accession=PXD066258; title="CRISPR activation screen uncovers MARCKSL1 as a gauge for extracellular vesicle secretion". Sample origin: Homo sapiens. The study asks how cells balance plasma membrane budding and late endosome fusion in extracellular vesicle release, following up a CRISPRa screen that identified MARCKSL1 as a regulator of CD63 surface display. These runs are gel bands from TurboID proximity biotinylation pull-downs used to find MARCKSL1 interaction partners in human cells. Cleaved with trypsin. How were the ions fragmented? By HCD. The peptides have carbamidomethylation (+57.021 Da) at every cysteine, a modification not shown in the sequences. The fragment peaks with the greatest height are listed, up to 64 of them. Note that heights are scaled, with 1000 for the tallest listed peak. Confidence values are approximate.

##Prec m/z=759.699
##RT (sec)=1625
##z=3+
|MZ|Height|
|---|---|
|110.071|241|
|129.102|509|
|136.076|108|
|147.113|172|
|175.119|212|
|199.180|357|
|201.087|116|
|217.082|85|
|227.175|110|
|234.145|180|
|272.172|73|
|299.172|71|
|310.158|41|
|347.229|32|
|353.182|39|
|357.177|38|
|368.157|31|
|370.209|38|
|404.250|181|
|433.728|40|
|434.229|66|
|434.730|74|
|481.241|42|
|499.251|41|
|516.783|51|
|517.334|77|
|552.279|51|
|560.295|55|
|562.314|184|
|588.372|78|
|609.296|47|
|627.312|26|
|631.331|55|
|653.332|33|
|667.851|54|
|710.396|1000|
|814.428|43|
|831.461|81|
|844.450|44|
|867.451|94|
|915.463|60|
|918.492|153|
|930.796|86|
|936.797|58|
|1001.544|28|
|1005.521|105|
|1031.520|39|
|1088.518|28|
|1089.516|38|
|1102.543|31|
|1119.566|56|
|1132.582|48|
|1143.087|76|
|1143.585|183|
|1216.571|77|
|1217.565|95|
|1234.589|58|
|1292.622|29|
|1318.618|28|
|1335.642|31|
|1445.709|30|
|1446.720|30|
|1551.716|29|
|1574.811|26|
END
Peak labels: 147.113 y1, 234.145 y2, 347.229 y3, 404.250 y4, 517.334 y5, 588.372 y6, 831.461 y8, 918.492 y9, 1005.521 y10, 1119.566 y11, 1234.589 y12, 1335.642 y13, 1551.716 y15, 201.087 b2, 499.251 b5, 627.312 b7, 129.102 y1-H2O, 814.428 y8-NH3, 1102.543 y11-NH3, 1216.571 y12-H2O, 1217.565 y12-NH3, 1318.618 y13-NH3, 353.182 b4-H2O, 481.241 b5-H2O, 552.279 b6-H2O, 609.296 b7-H2O, 299.172 internal-LGQ, 357.177 internal-DALG, 370.209 internal-ALGQ
Potential peptides:
1) EALGQAGVSETDNSSQDALGLSK, high, 99%
Modified residues: none
Calculated monoisotopic mass: 2276.0768 Da
Intensity explained: 40%
From protein: Liprin-alpha-1 (PPFIA1, Q13136)
Protein positions: 825-847
Taxon: Homo sapiens
Order not fixed by the main ion series: E1-A2, L3-Q5, A6-G7, S9-E10, Q16-D17